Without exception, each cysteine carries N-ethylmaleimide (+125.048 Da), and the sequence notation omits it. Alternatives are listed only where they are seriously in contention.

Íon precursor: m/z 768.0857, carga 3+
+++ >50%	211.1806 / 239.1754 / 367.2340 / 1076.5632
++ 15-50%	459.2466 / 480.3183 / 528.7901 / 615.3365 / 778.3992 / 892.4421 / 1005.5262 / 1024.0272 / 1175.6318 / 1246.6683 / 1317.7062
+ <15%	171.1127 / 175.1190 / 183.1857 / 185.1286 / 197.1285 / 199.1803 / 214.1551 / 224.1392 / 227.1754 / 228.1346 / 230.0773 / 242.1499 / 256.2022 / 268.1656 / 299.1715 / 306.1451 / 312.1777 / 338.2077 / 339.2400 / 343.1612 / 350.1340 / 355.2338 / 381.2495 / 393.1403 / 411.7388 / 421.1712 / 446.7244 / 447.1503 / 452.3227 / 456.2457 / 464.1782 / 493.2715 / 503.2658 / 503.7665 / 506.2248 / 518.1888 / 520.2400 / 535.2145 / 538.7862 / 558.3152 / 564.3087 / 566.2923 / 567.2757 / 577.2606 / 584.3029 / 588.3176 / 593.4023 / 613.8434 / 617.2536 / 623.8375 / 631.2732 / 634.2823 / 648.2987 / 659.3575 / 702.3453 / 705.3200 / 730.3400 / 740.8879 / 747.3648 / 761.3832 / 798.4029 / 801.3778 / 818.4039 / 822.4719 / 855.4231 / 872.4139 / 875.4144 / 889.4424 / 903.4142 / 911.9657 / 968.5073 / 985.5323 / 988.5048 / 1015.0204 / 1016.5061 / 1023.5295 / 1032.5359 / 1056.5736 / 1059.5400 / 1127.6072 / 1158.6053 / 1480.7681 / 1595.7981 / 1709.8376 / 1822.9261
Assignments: 211.18 = a2; 1076.56 = y9; 367.23 = b3; 239.18 = b2; 892.44 = y7; 1005.53 = y8; 1175.63 = y10; 1246.67 = y11; 480.32 = b4; 615.34 = y5; 1317.71 = y12; 778.40 = y6; 459.25 = y3; 1024.03 = y18-NH3++; 175.12 = y1; 822.47 = b7; 1032.54 = y18++; 242.15 = internal LQ; 911.97 = y16++; 968.51 = y17++; 855.42 = y15++; 593.40 = b5; 1023.53 = y18-H2O++; 393.14 = internal NDY; 214.16 = internal LQ-CO; 1480.77 = y13; 1709.84 = y15; 312.18 = y2; 1059.54 = y9-NH3; 464.18 = internal NDYA; 343.16 = internal IND; 230.08 = internal ND; 985.53 = b8; 1056.57 = b9; 1595.80 = y14; 558.32 = y4; 1127.61 = b10; 355.23 = internal LQL; 456.25 = internal LIND; 228.13 = internal IN; 988.50 = y8-NH3; 339.24 = a3; 452.32 = a4; 350.13 = internal DYA; 538.79 = y9++; 875.41 = y7-NH3; 740.89 = y13++; 199.18 = internal LI-CO; 659.36 = y12++; 503.77 = y8++ iso1; 421.17 = internal DYAA; 623.84 = y11++; 503.27 = y8++; 446.72 = y7++; 588.32 = y10++; 299.17 = internal ALN; 798.40 = y14++; 306.15 = internal YAA; 227.18 = internal LI; 1822.93 = y16; 1158.61 = y10-NH3; 171.11 = internal AV; 185.13 = internal AL; 506.22 = internal INDY
Likeliest peptide: [Delta:H(2)C(2)]-VLQLINDYAAVALNYGVFHR (0.75)
Neutral mass: 2301.235 Da

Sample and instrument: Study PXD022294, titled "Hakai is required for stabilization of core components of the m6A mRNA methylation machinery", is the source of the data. Origin (species): Drosophila melanogaster. Proteins were subjected to digestion with trypsin. Recorded with HCD fragmentation (instrument: Q Exactive Plus).